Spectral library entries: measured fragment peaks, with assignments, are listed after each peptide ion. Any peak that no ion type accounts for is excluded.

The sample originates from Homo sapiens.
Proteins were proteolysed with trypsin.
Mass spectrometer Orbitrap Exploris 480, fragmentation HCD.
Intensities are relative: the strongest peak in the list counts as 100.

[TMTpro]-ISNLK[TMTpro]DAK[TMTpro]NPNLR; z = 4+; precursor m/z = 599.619
- 112.087 | 13 immonium R-NH3
- 158.093 | 17 y1-NH3
- 175.119 | 88 y1
- 305.215 | 100 intact tag
- 390.304 | 38 a1
- 418.298 | 90 b1
- 482.271 | 12 y4-NH3
- 499.299 | 46 y4
- 505.331 | 11 b2
- 558.843 | 24 y7²⁺
- 596.314 | 13 y5-NH3
- 613.342 | 24 y5
- 619.374 | 22 b3
- 640.398 | 12 b6²⁺
- 1116.681 | 19 y7
- 1231.716 | 13 y8
Conf.: high

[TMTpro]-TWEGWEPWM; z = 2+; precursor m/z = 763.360
- 159.092 | 100 immonium W
- 336.138 | 29 y2
- 406.263 | 32 b1
- 433.190 | 25 y3
- 592.339 | 9 b2
- 693.390 | 9 a3
- 721.384 | 33 b3
- 778.406 | 46 b4
- 1093.522 | 8 b6
Conf.: high

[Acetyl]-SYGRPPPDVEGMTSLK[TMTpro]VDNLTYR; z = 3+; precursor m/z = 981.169
- 112.087 | 16 immonium R-NH3
- 136.076 | 49 immonium Y
- 157.109 | 5 y1-H2O
- 158.093 | 7 y1-NH3
- 167.118 | 5 int PP-CO
- 175.119 | 48 y1
- 195.113 | 6 int PP
- 213.087 | 5 int PD
- 221.093 | 6 int YG
- 265.118 | 5 a2
- 275.103 | 12 b2-H2O
- 293.114 | 6 b2
- 305.215 | 20 intact tag
- 310.140 | 6 int PPD
- 321.156 | 6 y2-NH3
- 338.183 | 7 y2
- 350.135 | 8 b3
- 407.193 | 15 int PPPD
- 422.203 | 6 y3-NH3
- 439.230 | 8 y3
- 478.241 | 25 a4
- 506.236 | 99 b4
- 538.252 | 5 int PPDVE
- 552.313 | 5 y4
- 635.304 | 7 int PPPDVE
- 649.334 | 5 y5-NH3
- 666.357 | 81 y5
- 781.386 | 10 y6
- 880.455 | 13 y7
- 912.420 | 100 b8
- 1121.594 | 5 y17²⁺
- 1138.588 | 6 b18²⁺
- 1140.533 | 10 b10
- 1170.120 | 6 y18²⁺
- 1197.555 | 11 b11
- 1312.756 | 6 y8
Conf.: high

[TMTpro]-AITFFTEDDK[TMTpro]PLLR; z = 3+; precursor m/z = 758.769
- 112.087 | 12 immonium R-NH3
- 120.081 | 100 immonium F
- 158.093 | 14 y1-NH3
- 175.119 | 79 y1
- 305.214 | 57 intact tag
- 348.257 | 14 a1
- 376.251 | 46 b1
- 465.824 | 18 y5²⁺
- 489.335 | 19 b2
- 498.339 | 22 y4
- 590.383 | 21 b3
- 737.451 | 10 b4
- 884.523 | 9 b5
- 930.640 | 28 y5
Conf.: high

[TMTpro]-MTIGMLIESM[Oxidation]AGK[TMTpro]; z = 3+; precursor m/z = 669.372
- 305.215 | 62 intact tag
- 436.255 | 34 b1
- 451.320 | 100 y1
- 508.342 | 50 y2
- 537.303 | 21 b2
- 579.378 | 36 y3
- 650.387 | 15 b3
- 707.409 | 92 b4
- 726.409 | 11 y4
- 749.448 | 11 y5-CH4SO
- 810.455 | 10 a5
- 838.448 | 77 b5
- 951.531 | 39 b6
Conf.: high